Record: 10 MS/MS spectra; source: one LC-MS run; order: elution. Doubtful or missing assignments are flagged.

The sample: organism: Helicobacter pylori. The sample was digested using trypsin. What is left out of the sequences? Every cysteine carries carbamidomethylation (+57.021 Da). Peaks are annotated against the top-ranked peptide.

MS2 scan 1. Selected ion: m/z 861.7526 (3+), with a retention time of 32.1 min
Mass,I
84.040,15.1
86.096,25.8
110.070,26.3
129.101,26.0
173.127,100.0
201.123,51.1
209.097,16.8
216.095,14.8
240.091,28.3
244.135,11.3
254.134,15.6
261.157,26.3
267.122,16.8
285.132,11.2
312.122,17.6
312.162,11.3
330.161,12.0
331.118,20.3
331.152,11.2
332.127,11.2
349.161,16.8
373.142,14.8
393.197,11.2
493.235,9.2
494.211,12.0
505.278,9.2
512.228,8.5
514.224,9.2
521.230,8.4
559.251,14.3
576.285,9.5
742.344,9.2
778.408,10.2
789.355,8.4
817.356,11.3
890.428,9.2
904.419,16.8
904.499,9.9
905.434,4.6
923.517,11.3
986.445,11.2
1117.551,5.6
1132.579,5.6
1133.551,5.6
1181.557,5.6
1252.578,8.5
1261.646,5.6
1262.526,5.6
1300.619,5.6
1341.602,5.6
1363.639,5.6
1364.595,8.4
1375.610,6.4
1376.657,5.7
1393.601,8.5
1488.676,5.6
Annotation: 261.157 = y2 +NK, 904.419 = y8, 1132.579 = y10 +EV, 1375.610 = y12 +NE, 1488.676 = y13 +L, 201.123 = b2 +SL, 330.161 = b3 +E, 129.101 = y1-H2O, 244.135 = y2-NH3, 986.445 = y9-NH3, 493.235 = y9-H2O^2+, 312.162 = b3-H2O, 173.127 = a2, 216.095 = internal TN, 331.118 = internal SNE, 349.161 = internal PNH, 576.285 = internal PNHLN, 86.096 = imm(L/I), 110.070 = imm(H), 905.434 = y8 iso1
Proposed peptides:
1) SLETNTTPNHLNEEVSNEEALNK	90%
Modified residues: none | Bonds covered: 7 of 22

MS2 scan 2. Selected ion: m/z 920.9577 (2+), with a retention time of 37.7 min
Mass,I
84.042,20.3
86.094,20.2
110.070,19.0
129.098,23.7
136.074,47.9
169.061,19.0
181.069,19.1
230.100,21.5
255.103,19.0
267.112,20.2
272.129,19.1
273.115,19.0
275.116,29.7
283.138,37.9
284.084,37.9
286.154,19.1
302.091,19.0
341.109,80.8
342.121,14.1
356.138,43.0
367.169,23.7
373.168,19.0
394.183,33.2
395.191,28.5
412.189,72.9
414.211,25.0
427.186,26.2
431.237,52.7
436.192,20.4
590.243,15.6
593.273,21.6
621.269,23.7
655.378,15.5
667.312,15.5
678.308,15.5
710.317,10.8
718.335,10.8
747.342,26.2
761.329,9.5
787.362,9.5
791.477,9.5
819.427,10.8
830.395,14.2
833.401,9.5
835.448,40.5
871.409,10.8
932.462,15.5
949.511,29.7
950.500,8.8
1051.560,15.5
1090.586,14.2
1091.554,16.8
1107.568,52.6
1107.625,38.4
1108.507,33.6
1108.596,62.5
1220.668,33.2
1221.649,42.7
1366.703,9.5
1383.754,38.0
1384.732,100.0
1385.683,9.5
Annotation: 431.237 = y4, 835.448 = y7 +YQL, 949.511 = y8 +N, 1107.568 = y10 +GT, 1220.668 = y11 +I, 1383.754 = y12 +Y, 302.091 = b3 +EGD, 621.269 = b6 +GVY, 414.211 = y4-NH3, 655.378 = y6-NH3, 932.462 = y8-NH3, 1090.586 = y10-NH3, 1366.703 = y12-NH3, 819.427 = y15-NH3^2+, 169.061 = b2-H2O, 284.084 = b3-H2O, 341.109 = b4-H2O, 593.273 = a6, 272.129 = internal DGV, 436.192 = internal GTNY, 86.094 = imm(L/I), 136.074 = imm(Y), 950.500 = y8 iso1
Proposed peptides:
1) EGDGVYIGTNYQLGQAR	90%
Modified residues: none | Bonds covered: 7 of 16

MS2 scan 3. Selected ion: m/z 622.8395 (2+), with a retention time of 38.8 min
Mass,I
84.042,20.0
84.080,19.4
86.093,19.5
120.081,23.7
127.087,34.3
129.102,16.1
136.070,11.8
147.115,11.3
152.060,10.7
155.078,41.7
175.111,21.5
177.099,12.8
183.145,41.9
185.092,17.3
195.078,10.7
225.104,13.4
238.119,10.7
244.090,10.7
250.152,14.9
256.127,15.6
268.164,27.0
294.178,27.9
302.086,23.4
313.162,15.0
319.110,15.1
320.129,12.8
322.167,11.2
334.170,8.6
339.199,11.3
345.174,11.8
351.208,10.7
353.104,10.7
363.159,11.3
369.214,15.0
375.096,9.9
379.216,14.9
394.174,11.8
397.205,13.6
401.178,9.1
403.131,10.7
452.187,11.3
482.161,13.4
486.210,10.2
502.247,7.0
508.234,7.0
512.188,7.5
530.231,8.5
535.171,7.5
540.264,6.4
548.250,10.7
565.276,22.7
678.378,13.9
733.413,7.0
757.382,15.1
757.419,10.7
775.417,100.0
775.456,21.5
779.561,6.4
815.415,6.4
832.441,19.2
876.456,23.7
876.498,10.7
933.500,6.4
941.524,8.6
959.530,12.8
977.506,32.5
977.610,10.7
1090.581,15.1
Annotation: 379.216 = y3 +GFR, 508.234 = y4 +E, 565.276 = y5 +G, 678.378 = y6 +I, 775.417 = y7 +P, 876.456 = y8 +T, 977.506 = y9 +T, 1090.581 = y10 +L, 155.078 = b2 +GP, 268.164 = b3 +L, 369.214 = b4 +T, 548.250 = y5-NH3, 757.382 = y7-H2O, 959.530 = y9-H2O, 250.152 = b3-H2O, 351.208 = b4-H2O, 127.087 = a2, 244.090 = internal GEG, 397.205 = internal PIGE, 84.042 = imm(E-H2O), 120.081 = imm(F)
Proposed peptides:
1) GPLTTPIGEGFR	99%
Modified residues: none | Bonds covered: 8 of 11

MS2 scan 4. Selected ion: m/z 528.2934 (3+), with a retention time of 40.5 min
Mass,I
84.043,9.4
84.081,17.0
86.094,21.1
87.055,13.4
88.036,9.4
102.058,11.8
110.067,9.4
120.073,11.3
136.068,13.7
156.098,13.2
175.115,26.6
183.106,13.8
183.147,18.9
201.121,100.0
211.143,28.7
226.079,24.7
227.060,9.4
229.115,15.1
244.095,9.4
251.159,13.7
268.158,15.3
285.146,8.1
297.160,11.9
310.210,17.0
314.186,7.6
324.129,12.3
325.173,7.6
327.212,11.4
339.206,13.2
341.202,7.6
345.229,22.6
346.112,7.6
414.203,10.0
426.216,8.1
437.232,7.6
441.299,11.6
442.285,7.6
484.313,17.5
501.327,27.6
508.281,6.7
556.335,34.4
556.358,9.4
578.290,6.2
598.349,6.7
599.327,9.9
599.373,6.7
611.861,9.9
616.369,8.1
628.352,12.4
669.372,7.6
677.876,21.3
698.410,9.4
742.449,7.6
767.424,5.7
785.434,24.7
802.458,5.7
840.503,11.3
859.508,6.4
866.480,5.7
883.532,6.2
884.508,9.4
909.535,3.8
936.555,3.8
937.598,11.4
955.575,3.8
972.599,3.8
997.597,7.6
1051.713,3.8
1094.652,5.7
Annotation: 175.115 = y1 +R, 501.327 = y4 +GLR, 251.159 = y4^2+, 616.369 = y5 +D, 802.458 = y7 +SV, 556.335 = y10^2+ +PLV, 677.876 = y12^2+ +NE, 229.115 = b2 +DL, 314.186 = y2-NH3, 484.313 = y4-NH3, 598.349 = y5-H2O, 599.327 = y5-NH3, 698.410 = y6-NH3, 785.434 = y7-NH3, 883.532 = y8-H2O, 884.508 = y8-NH3, 997.597 = y9-NH3, 1094.652 = y10-NH3, 611.861 = y11-H2O^2+, 669.372 = y12-NH3^2+, 88.036 = a1, 201.121 = a2, 183.147 = internal PL-CO, 211.143 = internal PL, 226.079 = internal NE-H2O, 244.095 = internal NE, 310.210 = internal PLV, 327.212 = internal GLR, 84.043 = imm(E-H2O), 86.094 = imm(L/I), 87.055 = imm(N), 102.058 = imm(E)
Proposed peptides:
1) DLNEPLVSVDGLRR	90%
Modified residues: none | Bonds covered: 6 of 13

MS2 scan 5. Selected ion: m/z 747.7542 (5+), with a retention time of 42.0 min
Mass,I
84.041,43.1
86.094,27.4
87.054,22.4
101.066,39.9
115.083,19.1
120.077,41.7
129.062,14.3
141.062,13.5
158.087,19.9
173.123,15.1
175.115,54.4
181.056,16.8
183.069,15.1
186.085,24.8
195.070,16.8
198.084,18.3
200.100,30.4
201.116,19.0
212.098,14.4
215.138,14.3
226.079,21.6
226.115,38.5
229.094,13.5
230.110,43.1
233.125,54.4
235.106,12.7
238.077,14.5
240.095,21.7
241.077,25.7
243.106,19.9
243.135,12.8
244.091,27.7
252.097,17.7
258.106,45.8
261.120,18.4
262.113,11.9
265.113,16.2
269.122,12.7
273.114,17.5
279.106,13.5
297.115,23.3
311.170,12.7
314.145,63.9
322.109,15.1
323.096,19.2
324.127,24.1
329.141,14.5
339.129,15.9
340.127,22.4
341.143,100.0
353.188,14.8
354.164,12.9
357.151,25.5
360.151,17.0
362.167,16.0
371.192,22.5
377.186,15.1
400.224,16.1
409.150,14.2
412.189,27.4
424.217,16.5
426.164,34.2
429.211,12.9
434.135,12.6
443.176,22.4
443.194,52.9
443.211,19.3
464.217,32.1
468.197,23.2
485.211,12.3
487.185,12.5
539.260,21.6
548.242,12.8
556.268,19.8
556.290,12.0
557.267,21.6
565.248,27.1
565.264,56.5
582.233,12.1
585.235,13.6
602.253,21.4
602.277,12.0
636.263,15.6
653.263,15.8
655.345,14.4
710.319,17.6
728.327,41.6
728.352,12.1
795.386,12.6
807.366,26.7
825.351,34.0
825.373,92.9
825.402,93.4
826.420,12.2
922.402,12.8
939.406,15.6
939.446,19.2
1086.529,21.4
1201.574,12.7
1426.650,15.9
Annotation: 175.115 = y1 +R, 377.186 = y3 +SD, 464.217 = y4 +S, 565.264 = y5 +T, 728.327 = y6 +Y, 825.373 = y7 +P, 939.406 = y8 +N, 1086.529 = y9 +F, 1426.650 = y12 +PQD, 186.085 = b2 +NA, 314.145 = b3 +Q, 443.194 = b4 +E, 556.268 = b5 +I, 655.345 = b6 +V, 273.114 = y2-NH3, 360.151 = y3-NH3, 548.242 = y5-NH3, 710.319 = y6-H2O, 807.366 = y7-H2O, 922.402 = y8-NH3, 297.115 = b3-NH3, 426.164 = b4-NH3, 539.260 = b5-NH3, 87.054 = a1, 158.087 = a2, 341.143 = internal PQD, 353.188 = internal QEI-H2O, 357.151 = internal NNQ, 362.167 = internal PYT, 371.192 = internal QEI, 400.224 = internal VTQA, 412.189 = internal APQD, 429.211 = internal TQAQ, 485.211 = internal NNQQ, 602.253 = internal PQDFN, 86.094 = imm(L/I)
Proposed peptides:
1) NAQEIVTQAQSLNNQQNNQNAPQDFNPYTSSDR	90%
Modified residues: none | Bonds covered: 14 of 32

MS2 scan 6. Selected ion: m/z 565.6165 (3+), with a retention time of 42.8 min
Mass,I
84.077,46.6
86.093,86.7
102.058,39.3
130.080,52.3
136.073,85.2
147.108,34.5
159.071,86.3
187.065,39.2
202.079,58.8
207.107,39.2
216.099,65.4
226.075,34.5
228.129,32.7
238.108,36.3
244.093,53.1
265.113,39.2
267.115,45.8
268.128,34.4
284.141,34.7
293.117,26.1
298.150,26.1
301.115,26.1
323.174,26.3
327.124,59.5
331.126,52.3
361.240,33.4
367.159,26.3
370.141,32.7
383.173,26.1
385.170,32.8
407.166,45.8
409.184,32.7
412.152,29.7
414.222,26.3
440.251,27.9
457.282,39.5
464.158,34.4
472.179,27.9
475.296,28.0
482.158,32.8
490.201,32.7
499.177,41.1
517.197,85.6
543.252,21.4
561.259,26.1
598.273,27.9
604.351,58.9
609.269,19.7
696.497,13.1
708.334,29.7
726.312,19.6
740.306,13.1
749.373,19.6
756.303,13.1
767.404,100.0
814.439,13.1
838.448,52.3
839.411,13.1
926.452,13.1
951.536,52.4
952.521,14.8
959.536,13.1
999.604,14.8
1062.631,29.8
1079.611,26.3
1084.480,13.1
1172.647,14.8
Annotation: 147.108 = y1 +K, 361.240 = y3 +TL, 475.296 = y4 +N, 604.351 = y5 +E, 767.404 = y6 +Y, 838.448 = y7 +A, 951.536 = y8 +L, 1079.611 = y9 +Q, 187.065 = b2 +DA, 517.197 = b5 +SNE, 457.282 = y4-H2O, 749.373 = y6-H2O, 370.141 = b4-H2O, 499.177 = b5-H2O, 598.273 = b6-H2O, 726.312 = b7-H2O, 839.411 = b8-H2O, 159.071 = a2, 331.126 = internal SNE, 407.166 = internal YEN, 102.058 = imm(E)
Proposed peptides:
1) DASNEVQLAYENTLK	50%
2) DASNEVQLAYENTIK	50%

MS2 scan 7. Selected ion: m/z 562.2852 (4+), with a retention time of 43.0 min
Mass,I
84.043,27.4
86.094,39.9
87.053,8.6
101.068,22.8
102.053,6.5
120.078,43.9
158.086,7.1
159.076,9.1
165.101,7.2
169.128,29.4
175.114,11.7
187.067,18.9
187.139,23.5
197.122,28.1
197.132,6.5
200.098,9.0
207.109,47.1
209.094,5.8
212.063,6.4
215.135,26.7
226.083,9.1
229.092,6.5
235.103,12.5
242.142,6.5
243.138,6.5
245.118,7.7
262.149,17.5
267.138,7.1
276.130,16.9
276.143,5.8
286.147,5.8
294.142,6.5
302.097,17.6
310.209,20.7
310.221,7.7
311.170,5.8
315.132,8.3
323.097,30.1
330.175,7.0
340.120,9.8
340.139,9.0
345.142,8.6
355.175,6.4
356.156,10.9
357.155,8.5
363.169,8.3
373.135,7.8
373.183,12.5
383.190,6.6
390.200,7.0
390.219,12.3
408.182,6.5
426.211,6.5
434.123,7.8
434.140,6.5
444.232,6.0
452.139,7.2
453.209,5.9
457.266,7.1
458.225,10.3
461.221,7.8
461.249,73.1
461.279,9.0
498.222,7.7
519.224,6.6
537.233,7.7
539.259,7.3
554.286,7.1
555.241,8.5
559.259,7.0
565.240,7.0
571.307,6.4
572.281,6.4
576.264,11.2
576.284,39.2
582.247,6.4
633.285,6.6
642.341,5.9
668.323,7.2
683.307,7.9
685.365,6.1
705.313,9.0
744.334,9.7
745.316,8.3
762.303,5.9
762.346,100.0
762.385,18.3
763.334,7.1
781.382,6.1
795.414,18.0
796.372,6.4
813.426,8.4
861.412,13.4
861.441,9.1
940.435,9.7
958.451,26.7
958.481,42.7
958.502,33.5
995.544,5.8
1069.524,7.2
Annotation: 175.114 = y1 +R, 262.149 = y2 +S, 390.200 = y3 +Q, 461.249 = y4 +A, 576.264 = y5 +D, 705.313 = y6 +E, 762.346 = y7 +G, 861.412 = y8 +V, 958.451 = y9 +P, 781.382 = y14^2+, 215.135 = b2 +IT, 457.266 = b4 +LE, 571.307 = b5 +N, 685.365 = b6 +N, 813.426 = b7 +Q, 245.118 = y2-NH3, 373.183 = y3-NH3, 444.232 = y4-NH3, 559.259 = y5-NH3, 744.334 = y7-H2O, 745.316 = y7-NH3, 940.435 = y9-H2O, 1069.524 = y10-NH3, 197.132 = b2-H2O, 310.209 = b3-H2O, 554.286 = b5-NH3, 668.323 = b6-NH3, 795.414 = b7-H2O, 796.372 = b7-NH3, 995.544 = b9-H2O, 187.139 = a2, 159.076 = internal GE-CO, 187.067 = internal GE, 200.098 = internal AQ, 207.109 = internal SF-CO, 229.092 = internal NN, 235.103 = internal SF, 243.138 = internal LE, 276.130 = internal FQ, 302.097 = internal GED, 315.132 = internal DAQ, 357.155 = internal NNQ, 363.169 = internal SFQ, 373.135 = internal GEDA, 383.190 = internal PVGE, 458.225 = internal TLEN, 498.222 = internal PVGED, 84.043 = imm(E-H2O), 86.094 = imm(L/I), 87.053 = imm(N), 101.068 = imm(Q), 102.053 = imm(E), 120.078 = imm(F)
Proposed peptides:
1) ITLENNQLSFQPVGEDAQSR	99%
Modified residues: none | Bonds covered: 14 of 19

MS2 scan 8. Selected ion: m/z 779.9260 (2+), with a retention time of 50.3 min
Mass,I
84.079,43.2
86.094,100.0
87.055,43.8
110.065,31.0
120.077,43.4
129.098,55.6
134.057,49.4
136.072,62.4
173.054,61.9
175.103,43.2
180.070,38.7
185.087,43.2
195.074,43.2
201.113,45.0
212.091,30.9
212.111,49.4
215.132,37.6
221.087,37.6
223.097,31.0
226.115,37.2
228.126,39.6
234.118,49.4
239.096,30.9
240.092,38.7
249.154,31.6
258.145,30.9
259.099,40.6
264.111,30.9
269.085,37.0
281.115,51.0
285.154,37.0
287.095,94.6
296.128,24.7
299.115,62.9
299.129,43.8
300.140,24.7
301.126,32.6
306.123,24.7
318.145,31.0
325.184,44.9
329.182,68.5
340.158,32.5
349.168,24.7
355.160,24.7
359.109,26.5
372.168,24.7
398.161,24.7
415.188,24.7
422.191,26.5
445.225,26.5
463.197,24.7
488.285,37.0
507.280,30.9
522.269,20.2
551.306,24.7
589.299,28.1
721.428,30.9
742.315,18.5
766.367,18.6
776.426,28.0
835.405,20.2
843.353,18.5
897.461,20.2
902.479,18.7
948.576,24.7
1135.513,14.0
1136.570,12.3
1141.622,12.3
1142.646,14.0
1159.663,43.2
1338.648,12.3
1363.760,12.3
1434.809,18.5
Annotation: 507.280 = y4, 721.428 = y6 +TL, 948.576 = y8 +IN, 1159.663 = y10 +PN, 173.054 = b2 +DG, 287.095 = b3 +N, 129.098 = y1-H2O, 1141.622 = y10-H2O, 1142.646 = y10-NH3, 269.085 = b3-H2O, 259.099 = a3, 84.079 = imm(K-NH3), 86.094 = imm(L/I), 87.055 = imm(N)
Proposed peptides:
1) DGNLPNINTLNFVK	90%
Modified residues: none | Bonds covered: 6 of 13

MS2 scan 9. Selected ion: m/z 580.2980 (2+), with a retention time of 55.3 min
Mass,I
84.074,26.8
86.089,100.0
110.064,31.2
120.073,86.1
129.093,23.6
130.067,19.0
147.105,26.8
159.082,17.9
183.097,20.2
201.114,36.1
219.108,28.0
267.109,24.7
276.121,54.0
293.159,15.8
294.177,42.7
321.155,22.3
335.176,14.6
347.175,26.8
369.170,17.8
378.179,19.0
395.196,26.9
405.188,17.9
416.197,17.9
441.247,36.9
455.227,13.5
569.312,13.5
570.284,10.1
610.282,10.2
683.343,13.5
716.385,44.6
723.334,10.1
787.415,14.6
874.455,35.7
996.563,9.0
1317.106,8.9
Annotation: 294.177 = y2 +FK, 441.247 = y3 +F, 569.312 = y5 +GA, 716.385 = y6 +F, 787.415 = y7 +A, 874.455 = y8 +S, 347.175 = internal AFGA
Proposed peptides:
1) GDLSAFGAFFK	99%
Modified residues: none | Bonds covered: 6 of 10

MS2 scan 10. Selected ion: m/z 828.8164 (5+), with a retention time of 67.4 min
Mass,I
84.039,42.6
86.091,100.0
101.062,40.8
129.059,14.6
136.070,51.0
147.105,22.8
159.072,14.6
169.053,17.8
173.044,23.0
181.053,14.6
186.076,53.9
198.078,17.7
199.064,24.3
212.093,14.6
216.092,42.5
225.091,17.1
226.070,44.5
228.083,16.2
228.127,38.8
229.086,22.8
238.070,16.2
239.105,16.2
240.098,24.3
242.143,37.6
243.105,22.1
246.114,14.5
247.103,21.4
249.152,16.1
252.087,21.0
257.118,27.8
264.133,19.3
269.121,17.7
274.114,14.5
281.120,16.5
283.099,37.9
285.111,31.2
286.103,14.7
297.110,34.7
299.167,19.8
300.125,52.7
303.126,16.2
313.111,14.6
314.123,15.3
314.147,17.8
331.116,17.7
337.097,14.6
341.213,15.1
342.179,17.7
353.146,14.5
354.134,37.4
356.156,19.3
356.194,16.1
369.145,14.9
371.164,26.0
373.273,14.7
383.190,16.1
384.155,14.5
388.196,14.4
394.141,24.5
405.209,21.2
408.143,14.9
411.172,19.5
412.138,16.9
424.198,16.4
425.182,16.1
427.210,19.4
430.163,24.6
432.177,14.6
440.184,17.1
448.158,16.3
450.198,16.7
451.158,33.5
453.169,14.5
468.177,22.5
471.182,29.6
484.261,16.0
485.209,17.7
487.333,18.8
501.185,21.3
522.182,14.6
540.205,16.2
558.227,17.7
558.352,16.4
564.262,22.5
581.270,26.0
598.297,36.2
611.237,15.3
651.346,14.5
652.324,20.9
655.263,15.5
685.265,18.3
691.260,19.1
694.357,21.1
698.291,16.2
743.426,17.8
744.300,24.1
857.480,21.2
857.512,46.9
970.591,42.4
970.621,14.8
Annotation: 147.105 = y1 +K, 373.273 = y3 +LL, 487.333 = y4 +N, 558.352 = y5 +A, 743.426 = y7 +NA, 857.480 = y8 +N, 970.591 = y9 +L, 243.105 = b3 +NGA, 225.091 = b3-H2O, 226.070 = b3-NH3, 313.111 = b4-NH3, 369.145 = b5-H2O, 471.182 = b6-NH3, 558.227 = b7-NH3, 744.300 = b9-NH3
Proposed peptides:
1) NGASGTSDATGQNGQTYSQSAIQYLQGQQNILNNAANLLK with an M+1 precursor	50%
2) NGSSGASGATGSDGQTYSTQAIQYLQRQQNILNNAANLLK	10%